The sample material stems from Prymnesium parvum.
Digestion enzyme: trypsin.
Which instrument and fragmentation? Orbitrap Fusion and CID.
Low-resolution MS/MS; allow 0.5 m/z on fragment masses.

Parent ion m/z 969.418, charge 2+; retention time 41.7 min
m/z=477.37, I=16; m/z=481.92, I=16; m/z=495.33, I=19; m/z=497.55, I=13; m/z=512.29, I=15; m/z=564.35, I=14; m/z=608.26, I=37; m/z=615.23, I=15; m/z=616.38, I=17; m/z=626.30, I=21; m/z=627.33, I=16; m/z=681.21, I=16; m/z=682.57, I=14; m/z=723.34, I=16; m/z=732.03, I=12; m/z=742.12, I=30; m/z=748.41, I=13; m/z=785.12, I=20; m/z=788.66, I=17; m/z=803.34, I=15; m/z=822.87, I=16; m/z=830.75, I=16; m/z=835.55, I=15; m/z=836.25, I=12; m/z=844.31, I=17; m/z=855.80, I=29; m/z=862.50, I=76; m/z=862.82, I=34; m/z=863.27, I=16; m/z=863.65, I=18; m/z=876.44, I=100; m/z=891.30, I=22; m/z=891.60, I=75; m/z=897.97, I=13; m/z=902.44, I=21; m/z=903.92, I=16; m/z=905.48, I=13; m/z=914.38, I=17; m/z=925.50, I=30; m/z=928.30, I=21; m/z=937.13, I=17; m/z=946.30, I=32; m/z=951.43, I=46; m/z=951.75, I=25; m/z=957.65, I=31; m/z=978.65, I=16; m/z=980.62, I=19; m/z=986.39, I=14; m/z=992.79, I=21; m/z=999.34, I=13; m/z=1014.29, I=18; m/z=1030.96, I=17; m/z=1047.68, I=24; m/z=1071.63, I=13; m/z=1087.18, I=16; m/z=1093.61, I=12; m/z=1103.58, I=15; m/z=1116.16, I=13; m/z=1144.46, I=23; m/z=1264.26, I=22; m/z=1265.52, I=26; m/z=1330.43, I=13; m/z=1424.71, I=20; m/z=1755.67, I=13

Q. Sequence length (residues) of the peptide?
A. It has 19 residues.

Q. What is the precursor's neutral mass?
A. Multiplying (m/z − 1.00728) by 2 gives a neutral mass of 1936.821 Da.

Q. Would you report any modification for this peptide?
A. No modifications to list.

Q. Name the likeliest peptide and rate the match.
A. ADPDDTDDTTPADIGPGHK
Est. probability: 0.99

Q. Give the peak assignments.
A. {"y5-H2O": 477.37, "y5": 495.33, "y6": 608.26, "b6": 615.23, "y7": 723.34, "y17 2+": 876.44, "y9": 891.60, "b9-H2O": 928.30, "b9": 946.30, "y10": 992.79, "y11": 1093.61, "b11": 1144.46, "b13": 1330.43, "y14": 1424.71}

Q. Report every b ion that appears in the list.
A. b6, b9, b11 and b13.

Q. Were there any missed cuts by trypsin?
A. There are none.